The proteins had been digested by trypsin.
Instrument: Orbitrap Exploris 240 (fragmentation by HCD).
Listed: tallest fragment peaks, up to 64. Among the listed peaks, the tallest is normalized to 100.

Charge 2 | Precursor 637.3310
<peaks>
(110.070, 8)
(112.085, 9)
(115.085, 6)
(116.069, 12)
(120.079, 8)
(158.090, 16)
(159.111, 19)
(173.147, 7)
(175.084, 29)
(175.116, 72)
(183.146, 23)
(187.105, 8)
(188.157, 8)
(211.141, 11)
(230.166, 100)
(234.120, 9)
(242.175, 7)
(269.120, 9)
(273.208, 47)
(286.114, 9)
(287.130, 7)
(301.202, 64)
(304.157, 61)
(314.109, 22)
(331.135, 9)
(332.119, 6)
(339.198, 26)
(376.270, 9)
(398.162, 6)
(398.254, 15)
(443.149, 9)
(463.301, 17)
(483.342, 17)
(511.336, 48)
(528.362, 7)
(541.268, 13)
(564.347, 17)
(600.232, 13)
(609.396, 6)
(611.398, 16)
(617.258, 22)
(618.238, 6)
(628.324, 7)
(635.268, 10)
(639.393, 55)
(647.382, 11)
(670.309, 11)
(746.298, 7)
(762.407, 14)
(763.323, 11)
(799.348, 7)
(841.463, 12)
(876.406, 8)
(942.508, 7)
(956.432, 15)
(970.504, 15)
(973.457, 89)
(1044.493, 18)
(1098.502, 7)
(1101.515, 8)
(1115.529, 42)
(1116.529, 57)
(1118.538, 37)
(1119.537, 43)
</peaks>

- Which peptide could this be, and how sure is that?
  (tmt)-APIQW(ox)EER, high

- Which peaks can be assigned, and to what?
  112.085  immonium R-NH3
158.090  y1-NH3
175.116  y1
183.146  PI-CO internal
211.141  PI internal
230.166  intact tag
273.208  a1
287.130  y2-NH3
301.202  b1
304.157  y2
314.109  W(ox)E-H2O internal
331.135  QW(ox) internal
332.119  W(ox)E internal
339.198  PIQ internal
398.254  b2
483.342  a3
511.336  b3
541.268  PIQW(ox) internal
611.398  a4
617.258  y4-H2O
618.238  y4-NH3
628.324  prec-H2O++
635.268  y4
639.393  b4
670.309  PIQW(ox)E internal
746.298  y5-NH3
763.323  y5
799.348  PIQW(ox)EE internal
841.463  b5
876.406  y6
942.508  a6
956.432  y7-NH3
970.504  b6
973.457  y7

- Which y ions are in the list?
  y1, y2, y4, y5, y6 and y7.

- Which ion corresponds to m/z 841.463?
  m/z 841.463 is due to b5, that is, the first 5 residues (APIQW), charge 1+.